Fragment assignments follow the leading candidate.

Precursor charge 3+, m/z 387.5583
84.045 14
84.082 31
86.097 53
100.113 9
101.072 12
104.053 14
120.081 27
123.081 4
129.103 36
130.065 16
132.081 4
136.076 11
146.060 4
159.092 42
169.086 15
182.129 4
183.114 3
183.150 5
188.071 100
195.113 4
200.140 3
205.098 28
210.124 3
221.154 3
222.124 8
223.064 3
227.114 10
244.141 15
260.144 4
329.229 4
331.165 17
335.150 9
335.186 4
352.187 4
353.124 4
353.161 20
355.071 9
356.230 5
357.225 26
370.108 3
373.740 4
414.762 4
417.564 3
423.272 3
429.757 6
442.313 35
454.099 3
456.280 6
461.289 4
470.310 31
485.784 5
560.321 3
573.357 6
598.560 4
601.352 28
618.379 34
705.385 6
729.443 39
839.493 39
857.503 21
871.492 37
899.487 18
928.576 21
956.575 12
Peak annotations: {"205.098": "y1+", "560.321": "y4+", "244.141": "b2+", "357.225": "b3+", "470.310": "b4+", "601.352": "b5+", "729.443": "b6+", "857.503": "b7+", "956.575": "b8+", "227.114": "b2-NH3+", "839.493": "b7-H2O+", "329.229": "a3+", "442.313": "a4+", "573.357": "a5+", "928.576": "a8+", "356.230": "KQV internal", "84.045": "imm(Q-NH3)", "84.082": "imm(K-NH3)", "86.097": "imm(L/I)", "101.072": "imm(Q)", "104.053": "imm(M)", "159.092": "imm(W)"}
Candidate peptides:
* SRLIMKQVW (99%)
Modifications: none; Chemical formula: C53H89N15O12S; Precursor mass error: -0.4 ppm; Share of listed intensity explained: 51%; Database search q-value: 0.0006; Protein: Symplekin (SYMPK, Q92797); Residues: 1021-1029; Protein's organism: Homo sapiens; Neutral mass: 1159.653 Da; Order taken from the database: S1-R2

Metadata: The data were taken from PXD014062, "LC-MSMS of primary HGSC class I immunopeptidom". The sample comes from Homo sapiens. The sample: material: ovarian tumor tissue; clinical group: high-grade serous ovarian carcinoma; extract: MHC class I immunoprecipitated peptides (W6/32). Keep in mind that nobody digested this sample with a protease before measuring it. Mass spectrometer used: Q Exactive HF.